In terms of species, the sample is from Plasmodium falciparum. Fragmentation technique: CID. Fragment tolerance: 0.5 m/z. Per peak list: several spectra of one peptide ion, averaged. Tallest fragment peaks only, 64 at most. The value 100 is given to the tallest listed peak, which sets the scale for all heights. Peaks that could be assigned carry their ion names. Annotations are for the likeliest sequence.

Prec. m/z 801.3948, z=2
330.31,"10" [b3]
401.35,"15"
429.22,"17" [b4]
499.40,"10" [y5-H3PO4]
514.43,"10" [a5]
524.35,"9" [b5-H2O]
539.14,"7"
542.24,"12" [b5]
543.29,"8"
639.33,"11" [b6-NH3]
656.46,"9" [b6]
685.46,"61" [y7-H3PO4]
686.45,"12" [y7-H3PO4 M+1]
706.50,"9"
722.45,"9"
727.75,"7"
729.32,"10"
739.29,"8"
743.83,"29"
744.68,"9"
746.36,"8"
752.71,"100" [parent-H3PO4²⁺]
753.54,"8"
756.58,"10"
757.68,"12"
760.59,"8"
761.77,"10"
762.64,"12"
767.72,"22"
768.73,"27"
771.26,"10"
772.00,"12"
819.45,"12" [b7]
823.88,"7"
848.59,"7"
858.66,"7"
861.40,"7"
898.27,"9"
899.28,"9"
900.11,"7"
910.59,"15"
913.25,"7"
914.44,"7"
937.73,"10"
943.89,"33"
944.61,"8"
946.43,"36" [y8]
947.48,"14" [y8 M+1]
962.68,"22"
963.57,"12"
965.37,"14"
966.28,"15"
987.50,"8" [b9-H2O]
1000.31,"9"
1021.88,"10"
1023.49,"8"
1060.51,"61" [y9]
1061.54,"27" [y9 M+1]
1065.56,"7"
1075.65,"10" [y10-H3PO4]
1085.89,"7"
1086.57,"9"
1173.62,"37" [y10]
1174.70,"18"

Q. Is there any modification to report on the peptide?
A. Yes. The peptide carries the following: phosphorylation on S11.

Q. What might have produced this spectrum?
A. LTDVINYGEGS(+79.97)LLK, near certain

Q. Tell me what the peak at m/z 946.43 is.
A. At m/z 946.43 the ion is y8, which denotes the last 8 residues (YGEGSLLK), charge 1+.

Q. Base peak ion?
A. The annotation at m/z 752.71 is parent-H3PO4²⁺, which stands for the whole peptide after loss of phosphoric acid.

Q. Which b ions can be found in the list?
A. b3, b4, b5, b6 and b7.

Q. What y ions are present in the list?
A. y8, y9 and y10.